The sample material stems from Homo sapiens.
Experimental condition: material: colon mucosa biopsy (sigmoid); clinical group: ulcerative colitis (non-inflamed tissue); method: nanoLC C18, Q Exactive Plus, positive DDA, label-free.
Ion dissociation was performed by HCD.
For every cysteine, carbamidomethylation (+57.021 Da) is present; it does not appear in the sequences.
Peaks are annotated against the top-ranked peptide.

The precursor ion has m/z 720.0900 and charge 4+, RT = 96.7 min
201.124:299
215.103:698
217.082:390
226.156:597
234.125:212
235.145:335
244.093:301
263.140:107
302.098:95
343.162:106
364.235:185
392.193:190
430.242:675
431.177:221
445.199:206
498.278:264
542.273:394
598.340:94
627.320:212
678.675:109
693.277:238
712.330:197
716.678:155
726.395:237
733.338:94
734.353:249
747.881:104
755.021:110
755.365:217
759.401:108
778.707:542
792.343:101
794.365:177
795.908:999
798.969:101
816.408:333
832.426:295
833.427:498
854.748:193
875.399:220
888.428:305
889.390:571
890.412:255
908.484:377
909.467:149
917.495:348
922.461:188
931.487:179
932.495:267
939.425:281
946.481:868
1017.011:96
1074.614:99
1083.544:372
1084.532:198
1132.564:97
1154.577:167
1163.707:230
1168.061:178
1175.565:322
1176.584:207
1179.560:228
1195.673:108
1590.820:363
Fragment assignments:
| m/z | ion |
|---|---|
| 498.278 | y4 |
| 627.320 | y5 +E |
| 726.395 | y6 +V |
| 946.481 | y8 +GY |
| 1083.544 | y9 +H |
| 542.273 | y9++ |
| 1154.577 | y10 +A |
| 1590.820 | y14 |
| 795.908 | y14++ |
| 908.484 | y16++ +PK |
| 1017.011 | y18++ +GC |
| 716.678 | y19+++ +D |
| 755.021 | y20+++ +D |
| 778.707 | y21+++ +A |
| 816.408 | y22+++ +I |
| 854.748 | y23+++ +D |
| 888.428 | y24+++ +T |
| 215.103 | b2 +DV |
| 431.177 | b4 +TD |
| 712.330 | b7-H2O |
| 889.390 | b17-NH3++ |
| 201.124 | internal VT |
| 217.082 | internal TD |
| 226.156 | internal PK |
| 235.145 | internal YV-CO |
| 263.140 | internal YV |
| 302.098 | internal ADD |
Candidate sequences:
#1 DVTDIADDGCPKPPEIAHGYVEHSVR: 90%
Modified residues: only the fixed ones
Calculated monoisotopic mass: 2876.3399 Da
Precursor mass error: -3.1 ppm
Bonds covered: 15 of 25
Taxon: Homo sapiens